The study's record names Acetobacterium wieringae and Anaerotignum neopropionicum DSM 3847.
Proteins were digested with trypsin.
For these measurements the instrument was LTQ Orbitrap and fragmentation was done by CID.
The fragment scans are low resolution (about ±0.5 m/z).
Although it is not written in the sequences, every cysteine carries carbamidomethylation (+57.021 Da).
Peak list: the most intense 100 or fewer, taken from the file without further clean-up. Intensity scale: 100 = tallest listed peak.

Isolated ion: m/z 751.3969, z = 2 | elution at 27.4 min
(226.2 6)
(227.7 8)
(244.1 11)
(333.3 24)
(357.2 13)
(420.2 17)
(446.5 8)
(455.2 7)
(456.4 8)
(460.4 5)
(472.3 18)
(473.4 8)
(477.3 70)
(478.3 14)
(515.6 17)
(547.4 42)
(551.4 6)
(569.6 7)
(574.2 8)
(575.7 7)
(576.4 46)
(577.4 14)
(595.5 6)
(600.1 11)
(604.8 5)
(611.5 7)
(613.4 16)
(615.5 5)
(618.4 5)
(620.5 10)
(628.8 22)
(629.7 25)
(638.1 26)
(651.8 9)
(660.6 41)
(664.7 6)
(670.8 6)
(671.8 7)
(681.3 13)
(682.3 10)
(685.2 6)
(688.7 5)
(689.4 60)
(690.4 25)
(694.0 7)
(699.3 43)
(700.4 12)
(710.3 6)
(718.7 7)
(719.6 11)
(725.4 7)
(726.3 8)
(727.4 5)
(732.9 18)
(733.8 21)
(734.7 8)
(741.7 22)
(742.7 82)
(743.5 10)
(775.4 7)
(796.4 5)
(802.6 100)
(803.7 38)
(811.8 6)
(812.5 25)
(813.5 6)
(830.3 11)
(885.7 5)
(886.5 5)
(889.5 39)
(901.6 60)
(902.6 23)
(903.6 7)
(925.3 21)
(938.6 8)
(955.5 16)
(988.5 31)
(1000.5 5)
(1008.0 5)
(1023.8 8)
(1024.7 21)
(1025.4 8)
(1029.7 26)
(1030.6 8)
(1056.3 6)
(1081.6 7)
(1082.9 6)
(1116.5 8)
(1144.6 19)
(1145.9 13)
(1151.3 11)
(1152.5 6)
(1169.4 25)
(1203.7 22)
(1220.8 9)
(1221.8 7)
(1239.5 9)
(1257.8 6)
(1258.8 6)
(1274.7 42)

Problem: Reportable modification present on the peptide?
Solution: No, nothing to report.

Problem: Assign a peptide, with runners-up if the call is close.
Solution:
  NIASQVNDITISAR | good

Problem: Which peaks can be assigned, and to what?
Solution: 742.7 -> precursor-H2O 2+ | 547.4 -> y5 | 1274.7 -> y12 | 660.6 -> y6 | 889.5 -> y8 | 988.5 -> y9 | 638.1 -> y12 2+ | 333.3 -> y3 | 1203.7 -> y11 | 613.4 -> b6 | 955.5 -> b9 | 446.5 -> y4 | 938.6 -> b9-NH3 | 1116.5 -> y10 | 775.4 -> y7 | 1152.5 -> b11-NH3 | 595.5 -> b6-H2O | 710.3 -> b7-NH3 | 1257.8 -> y12-NH3 | 1258.8 -> y12-NH3 iso1

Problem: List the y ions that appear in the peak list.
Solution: y3, y4, y5, y6, y7, y8, y9, y10, y11 and y12.

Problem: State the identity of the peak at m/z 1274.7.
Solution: mz=1274.7; ion=y12; description=the last 12 residues (ASQVNDITISAR), charge 1+